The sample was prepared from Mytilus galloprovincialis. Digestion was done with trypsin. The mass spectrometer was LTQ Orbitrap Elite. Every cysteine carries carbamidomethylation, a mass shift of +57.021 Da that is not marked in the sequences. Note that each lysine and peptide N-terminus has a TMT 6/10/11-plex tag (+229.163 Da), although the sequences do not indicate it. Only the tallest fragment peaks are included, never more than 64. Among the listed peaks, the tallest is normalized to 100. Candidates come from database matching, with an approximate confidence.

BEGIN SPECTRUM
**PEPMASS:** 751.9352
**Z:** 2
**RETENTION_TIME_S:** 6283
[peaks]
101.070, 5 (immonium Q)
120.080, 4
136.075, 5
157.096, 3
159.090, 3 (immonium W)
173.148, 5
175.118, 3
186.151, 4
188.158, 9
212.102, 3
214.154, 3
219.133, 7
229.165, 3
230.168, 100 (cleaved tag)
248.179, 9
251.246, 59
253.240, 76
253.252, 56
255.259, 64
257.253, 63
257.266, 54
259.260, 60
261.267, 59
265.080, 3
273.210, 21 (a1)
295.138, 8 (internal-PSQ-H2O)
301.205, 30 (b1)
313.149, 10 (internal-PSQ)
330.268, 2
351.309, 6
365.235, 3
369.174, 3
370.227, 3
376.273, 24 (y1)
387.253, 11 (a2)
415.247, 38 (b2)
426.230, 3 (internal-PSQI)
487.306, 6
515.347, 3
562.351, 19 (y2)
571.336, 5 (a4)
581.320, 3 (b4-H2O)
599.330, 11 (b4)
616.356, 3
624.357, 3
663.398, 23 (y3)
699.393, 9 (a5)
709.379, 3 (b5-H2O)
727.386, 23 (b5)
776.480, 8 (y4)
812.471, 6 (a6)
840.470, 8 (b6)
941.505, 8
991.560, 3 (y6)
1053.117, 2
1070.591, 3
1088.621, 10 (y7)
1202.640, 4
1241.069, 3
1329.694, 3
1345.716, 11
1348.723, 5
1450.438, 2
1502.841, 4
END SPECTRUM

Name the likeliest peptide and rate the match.
ANPSQITWK
Confidence: 99%

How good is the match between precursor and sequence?
The computed m/z is 751.9402; the error is therefore -6.7 ppm.